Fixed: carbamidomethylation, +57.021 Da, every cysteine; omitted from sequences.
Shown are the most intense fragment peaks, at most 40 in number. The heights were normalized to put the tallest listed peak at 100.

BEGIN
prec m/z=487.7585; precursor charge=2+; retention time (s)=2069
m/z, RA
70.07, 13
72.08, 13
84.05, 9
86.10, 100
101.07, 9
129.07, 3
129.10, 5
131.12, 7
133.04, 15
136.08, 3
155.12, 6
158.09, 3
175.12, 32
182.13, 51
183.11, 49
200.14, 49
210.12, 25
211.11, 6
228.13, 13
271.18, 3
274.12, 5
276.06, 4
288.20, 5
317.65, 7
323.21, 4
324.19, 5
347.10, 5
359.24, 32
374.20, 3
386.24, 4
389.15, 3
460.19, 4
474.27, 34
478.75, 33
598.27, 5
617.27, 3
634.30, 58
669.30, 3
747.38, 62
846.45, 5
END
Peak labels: 175.12 is y1 +R; 288.20 is y2 +L; 359.24 is y3 +A; 474.27 is y4 +D; 634.30 is y5 +C; 317.65 is y5++; 747.38 is y6 +L; 374.20 is y6++; 846.45 is y7 +V; 228.13 is b2 +QV; 158.09 is y1-NH3; 271.18 is y2-NH3; 617.27 is y5-NH3; 210.12 is b2-H2O; 211.11 is b2-NH3; 323.21 is b3-H2O; 324.19 is b3-NH3; 598.27 is b5-H2O; 669.30 is b6-H2O; 101.07 is a1; 200.14 is a2; 478.75 is p-H2O++; 274.12 is internal LC; 276.06 is internal CD; 347.10 is internal CDA; 389.15 is internal LCD; 460.19 is internal LCDA; 72.08 is imm. V; 84.05 is imm. Q-NH3; 86.10 is imm. L/I; 133.04 is imm. C(cam)
First choice: QVLCDALR
How sure: confident
Molecular formula: C40H71N13O13S; Calculated monoisotopic mass: 973.5015 Da; Intensity explained: 80%; Cleavages seen: 7 of 7; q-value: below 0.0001; Protein: oxoglutarate dehydrogenase (succinyl-transferring) (sucA, Q1CZK3); Species: Myxococcus xanthus; Precursor neutral mass: 973.502 Da; Residues whose order the peaks leave open: none

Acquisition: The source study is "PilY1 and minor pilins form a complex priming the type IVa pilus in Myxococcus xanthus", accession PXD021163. The sample comes from Myxococcus xanthus DK 1622. Conditions of this sample: strain: DK1622 derivative. Proteins were cut into peptides with trypsin. Analysis was carried out on Q Exactive.